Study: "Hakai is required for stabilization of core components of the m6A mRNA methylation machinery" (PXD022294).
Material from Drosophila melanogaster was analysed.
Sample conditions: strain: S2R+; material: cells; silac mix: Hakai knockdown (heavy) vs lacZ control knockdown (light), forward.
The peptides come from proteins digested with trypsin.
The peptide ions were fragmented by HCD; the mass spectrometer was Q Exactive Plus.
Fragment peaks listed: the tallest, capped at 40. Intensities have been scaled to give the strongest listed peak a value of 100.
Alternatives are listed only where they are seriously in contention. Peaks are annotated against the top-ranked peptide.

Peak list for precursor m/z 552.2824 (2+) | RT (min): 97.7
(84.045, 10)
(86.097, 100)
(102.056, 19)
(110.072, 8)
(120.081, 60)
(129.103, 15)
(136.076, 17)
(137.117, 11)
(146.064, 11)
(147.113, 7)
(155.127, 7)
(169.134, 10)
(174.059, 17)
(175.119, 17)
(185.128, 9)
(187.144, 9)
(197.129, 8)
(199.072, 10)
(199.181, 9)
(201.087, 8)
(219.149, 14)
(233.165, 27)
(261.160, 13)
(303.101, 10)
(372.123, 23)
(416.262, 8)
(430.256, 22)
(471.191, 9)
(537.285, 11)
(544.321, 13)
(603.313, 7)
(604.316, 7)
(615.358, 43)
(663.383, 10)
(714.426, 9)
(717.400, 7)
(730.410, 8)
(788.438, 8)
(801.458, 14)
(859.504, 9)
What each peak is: y1 +R (175.119); y3 +QL (416.262); y4 +Q (544.321); y5 +A (615.358); y6 +V (714.426); y7 +S (801.458); b1 +(+42.01)-M (174.059); b2 +E (303.101); b3-H2O (372.123); b4-H2O (471.191); a1 (146.064); imm. E-H2O (84.045); imm. L/I (86.097); imm. E (102.056)
Possible identities:
- (+42.01)-MESVAQQLR 99%
Modified residues: acetylation on the N-terminus; Calculated mass: 1102.5441 Da; Mass error: +5.6 ppm; Matched intensity: 48%; Bond coverage: 7 of 8; Source protein: Zyx102 protein (Zyx, Q9N675); Protein's organism: Drosophila melanogaster; Order not fixed by the main ion series: Q7-L8